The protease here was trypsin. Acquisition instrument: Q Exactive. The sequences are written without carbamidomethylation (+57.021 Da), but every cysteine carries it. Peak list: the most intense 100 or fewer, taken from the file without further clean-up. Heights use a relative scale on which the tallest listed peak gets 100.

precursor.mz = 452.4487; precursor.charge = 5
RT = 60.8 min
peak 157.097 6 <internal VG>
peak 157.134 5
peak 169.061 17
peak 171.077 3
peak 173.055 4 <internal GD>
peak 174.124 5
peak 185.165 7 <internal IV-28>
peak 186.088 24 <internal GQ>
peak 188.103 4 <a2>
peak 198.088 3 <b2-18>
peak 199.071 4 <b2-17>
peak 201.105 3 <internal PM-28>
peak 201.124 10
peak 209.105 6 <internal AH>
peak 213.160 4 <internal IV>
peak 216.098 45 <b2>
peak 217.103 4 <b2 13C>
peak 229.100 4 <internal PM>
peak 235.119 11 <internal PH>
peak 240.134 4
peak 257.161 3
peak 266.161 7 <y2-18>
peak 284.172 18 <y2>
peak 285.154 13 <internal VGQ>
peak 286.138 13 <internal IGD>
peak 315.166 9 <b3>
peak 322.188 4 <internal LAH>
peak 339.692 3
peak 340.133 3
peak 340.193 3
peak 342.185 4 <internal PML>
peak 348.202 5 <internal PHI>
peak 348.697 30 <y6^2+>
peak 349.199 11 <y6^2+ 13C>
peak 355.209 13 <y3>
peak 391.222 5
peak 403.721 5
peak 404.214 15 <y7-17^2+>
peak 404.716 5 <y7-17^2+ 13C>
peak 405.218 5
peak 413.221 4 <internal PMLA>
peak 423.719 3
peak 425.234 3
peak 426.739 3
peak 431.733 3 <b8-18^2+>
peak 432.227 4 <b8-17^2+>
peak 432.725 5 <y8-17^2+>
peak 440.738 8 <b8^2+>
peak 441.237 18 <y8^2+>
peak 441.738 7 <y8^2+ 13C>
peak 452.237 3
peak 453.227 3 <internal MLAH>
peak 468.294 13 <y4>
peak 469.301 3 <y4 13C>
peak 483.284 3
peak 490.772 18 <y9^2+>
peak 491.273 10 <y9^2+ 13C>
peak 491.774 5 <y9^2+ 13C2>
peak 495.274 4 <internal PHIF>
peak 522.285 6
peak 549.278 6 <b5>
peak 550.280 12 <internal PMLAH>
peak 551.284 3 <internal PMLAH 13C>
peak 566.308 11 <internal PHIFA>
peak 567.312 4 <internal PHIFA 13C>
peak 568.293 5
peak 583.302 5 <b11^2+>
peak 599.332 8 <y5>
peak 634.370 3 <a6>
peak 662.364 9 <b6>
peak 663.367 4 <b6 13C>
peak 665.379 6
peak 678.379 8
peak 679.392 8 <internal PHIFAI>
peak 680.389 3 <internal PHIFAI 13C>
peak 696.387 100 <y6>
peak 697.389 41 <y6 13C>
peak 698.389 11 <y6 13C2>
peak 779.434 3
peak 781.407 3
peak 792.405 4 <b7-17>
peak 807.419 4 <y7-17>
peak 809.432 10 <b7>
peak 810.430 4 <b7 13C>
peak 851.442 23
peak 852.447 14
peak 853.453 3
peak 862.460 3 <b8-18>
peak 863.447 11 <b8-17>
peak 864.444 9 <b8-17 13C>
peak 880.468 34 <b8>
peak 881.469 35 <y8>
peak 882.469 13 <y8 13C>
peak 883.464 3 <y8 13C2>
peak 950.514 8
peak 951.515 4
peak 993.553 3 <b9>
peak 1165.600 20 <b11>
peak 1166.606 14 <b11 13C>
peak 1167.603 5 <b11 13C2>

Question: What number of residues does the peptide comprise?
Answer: Residue count: 21.

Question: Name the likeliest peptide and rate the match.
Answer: TNVPHIFAIGDIVGQPMLAHK 99%

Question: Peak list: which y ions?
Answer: y2, y3, y4, y5, y6, y8 and y9.

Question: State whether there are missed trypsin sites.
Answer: None were missed.

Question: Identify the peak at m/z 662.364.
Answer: Assignment for m/z 662.364: b6, i.e. the first 6 residues (TNVPHI), charge 1+.